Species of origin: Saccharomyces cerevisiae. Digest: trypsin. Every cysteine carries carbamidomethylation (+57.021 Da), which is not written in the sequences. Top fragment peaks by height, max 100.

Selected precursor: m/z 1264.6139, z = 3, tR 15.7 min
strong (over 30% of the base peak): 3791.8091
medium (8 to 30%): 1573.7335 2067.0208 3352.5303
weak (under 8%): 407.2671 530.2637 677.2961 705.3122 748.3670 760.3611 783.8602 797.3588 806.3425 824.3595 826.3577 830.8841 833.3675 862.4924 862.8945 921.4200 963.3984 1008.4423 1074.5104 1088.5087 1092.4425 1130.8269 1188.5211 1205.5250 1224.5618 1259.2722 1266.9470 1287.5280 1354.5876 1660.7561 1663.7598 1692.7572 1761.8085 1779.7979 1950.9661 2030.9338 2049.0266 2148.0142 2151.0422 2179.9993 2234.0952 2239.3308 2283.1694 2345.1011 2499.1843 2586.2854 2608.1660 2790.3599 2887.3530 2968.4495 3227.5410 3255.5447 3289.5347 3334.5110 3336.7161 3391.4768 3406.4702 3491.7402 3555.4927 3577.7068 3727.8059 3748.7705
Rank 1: SKNAEM[+15.9949]FPSPTPPLVSPTAVIEEENDDSVREFSR (prob. 90%)
PTMs: oxidation on M6; Matched intensity: 46%; Bonds covered: 10 of 33; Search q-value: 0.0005; Taxon: Saccharomyces cerevisiae
Peak labels: 530.2637 b5, 677.2961 b6, 748.3670 b14-H2O 2+, 760.3611 b7-CH4SO, 806.3425 y13 2+, 824.3595 b7, 862.8945 y14 2+, 921.4200 b8, 1008.4423 b9, 1188.5211 b11-H2O, 1224.5618 y10, 1950.9661 b19-H2O, 2179.9993 y19, 2586.2854 y23, 2968.4495 y27, 3791.8091 precursor